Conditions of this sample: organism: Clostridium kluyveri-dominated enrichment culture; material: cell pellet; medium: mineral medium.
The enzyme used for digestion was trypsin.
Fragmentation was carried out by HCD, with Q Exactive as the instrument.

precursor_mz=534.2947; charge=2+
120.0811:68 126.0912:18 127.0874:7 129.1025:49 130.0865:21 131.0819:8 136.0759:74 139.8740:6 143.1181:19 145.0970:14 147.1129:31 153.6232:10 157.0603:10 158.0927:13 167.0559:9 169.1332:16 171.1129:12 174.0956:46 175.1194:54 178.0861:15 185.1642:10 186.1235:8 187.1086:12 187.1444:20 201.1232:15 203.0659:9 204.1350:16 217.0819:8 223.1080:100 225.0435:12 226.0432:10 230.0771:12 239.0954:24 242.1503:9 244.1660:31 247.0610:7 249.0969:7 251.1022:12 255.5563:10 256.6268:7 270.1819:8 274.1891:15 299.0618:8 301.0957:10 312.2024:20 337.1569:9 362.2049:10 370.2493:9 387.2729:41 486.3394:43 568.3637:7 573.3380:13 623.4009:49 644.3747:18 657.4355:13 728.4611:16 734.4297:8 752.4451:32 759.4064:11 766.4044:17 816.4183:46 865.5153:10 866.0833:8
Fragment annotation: 158.0927 (y1-NH3+), 175.1194 (y1+), 203.0659 (b2+), 274.1891 (y2+), 312.2024 (y5++), 370.2493 (y3-NH3+), 387.2729 (y3+), 486.3394 (y4+), 623.4009 (y5+), 734.4297 (y6-H2O+), 752.4451 (y6+), 865.5153 (y7+)
Ranking: {"SDIEHVLVR": "99%"}
PTMs: none; Explained intensity: 24%; Bond coverage: 7 of 8